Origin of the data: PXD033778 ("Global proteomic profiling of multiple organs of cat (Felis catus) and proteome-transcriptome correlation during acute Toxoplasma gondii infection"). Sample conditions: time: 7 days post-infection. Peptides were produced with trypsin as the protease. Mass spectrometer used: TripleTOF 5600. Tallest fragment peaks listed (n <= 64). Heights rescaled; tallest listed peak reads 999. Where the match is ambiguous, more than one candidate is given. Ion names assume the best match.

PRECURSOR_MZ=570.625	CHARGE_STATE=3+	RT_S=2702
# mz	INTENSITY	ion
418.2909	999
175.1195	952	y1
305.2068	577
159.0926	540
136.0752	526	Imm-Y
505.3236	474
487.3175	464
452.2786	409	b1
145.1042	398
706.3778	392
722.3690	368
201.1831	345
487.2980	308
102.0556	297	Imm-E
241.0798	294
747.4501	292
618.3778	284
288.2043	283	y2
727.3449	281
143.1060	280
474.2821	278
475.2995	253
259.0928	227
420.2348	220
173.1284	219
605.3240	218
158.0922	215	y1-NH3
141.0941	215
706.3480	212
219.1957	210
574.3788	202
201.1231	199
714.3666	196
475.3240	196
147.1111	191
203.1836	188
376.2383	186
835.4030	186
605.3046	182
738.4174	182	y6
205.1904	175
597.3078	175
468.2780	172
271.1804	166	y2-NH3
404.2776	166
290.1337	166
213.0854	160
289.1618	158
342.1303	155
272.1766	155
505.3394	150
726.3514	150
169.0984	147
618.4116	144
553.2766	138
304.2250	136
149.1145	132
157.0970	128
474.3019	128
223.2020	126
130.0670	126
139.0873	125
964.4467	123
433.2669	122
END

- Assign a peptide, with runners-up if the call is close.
  (+304.21)-FFDEESYSLLR (confident)

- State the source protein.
  Translocon-associated protein subunit delta (SSR4, A0ABI7VS97), residues 293 to 303.

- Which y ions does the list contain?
  y1, y2 and y6.

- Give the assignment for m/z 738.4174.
  At m/z 738.4174: y6, corresponding to the last 6 residues (SYSLLR), charge 1+.